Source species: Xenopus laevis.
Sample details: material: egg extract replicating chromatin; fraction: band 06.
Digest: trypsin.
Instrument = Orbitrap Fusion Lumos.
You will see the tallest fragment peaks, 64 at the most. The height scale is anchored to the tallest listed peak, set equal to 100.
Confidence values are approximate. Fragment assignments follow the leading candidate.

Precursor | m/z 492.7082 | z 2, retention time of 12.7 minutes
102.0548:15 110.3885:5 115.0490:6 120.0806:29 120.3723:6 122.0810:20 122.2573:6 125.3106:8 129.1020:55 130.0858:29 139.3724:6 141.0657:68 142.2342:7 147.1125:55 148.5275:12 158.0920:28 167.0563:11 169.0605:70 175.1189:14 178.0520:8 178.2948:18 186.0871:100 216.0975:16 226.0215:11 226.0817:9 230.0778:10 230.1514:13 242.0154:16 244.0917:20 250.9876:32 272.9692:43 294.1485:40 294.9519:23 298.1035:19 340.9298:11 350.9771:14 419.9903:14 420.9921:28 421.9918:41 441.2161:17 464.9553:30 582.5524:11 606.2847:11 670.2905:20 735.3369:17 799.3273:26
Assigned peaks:
- y1+ +K, 147.1125
- y2+ +M(ox), 294.1485
- y3+ +F, 441.2161
- y5+ +ND, 670.2905
- y6+ +E, 799.3273
- b2+ +AN, 186.0871
- y1-H2O+, 129.1020
- y1-NH3+, 130.0858
- y2-CH4SO+, 230.1514
- y5-CH4SO+, 606.2847
- b2-NH3+, 169.0605
- b3-NH3+, 298.1035
- a2+, 158.0920
- internal NE-CO, 216.0975
- internal NE-H2O, 226.0817
- internal ND, 230.0778
- internal NE, 244.0917
- imm E, 102.0548
- imm F, 120.0806
Potential peptides:
1) ANENDFM(ox)K (confident, 99%)
Modified residues: oxidation on M7 | Precursor error: +0.0 ppm | Share of listed intensity explained: 55% | Bonds covered: 5 of 7 | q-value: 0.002 | Source protein: Nuclear pore complex protein Nup133 (XELAEV_18018579mg, A0A974DD84) | Residues: 1027-1034 | Protein's organism: Xenopus laevis | Neutral mass: 983.402 Da